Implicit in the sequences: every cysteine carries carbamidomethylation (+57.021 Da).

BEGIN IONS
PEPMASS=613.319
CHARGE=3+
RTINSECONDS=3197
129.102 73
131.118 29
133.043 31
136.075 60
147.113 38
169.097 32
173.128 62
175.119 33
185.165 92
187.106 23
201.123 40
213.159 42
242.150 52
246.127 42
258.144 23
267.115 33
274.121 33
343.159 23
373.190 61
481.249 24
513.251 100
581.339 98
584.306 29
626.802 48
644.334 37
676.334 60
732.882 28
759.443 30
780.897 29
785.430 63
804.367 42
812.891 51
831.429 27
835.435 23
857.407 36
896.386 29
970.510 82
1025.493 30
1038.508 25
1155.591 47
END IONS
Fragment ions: 581.34: y5+ | 970.51: y10+ | 129.10: y1-H2O+ | 785.43: y7+ | 373.19: int(AGFP) | 242.15: b2+ | 1155.59: y12+ | 147.11: y1+ | 584.31: b6+ | 343.16: int(EGGV)
Proposed peptides:
- IQEGGVVGQGGAGFPTHVK, 90%
Modified residues: none | Formula: C81H128N24O25 | Calculated monoisotopic mass: 1836.9482 Da | Matched intensity: 32% | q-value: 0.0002 | Observed mass: 1836.935 Da | Order not fixed by the main ion series: I1-Q2, E3-V6, G8-Q9, G10-A12, G13-F14, P15-V18

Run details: The enzyme used for digestion was trypsin.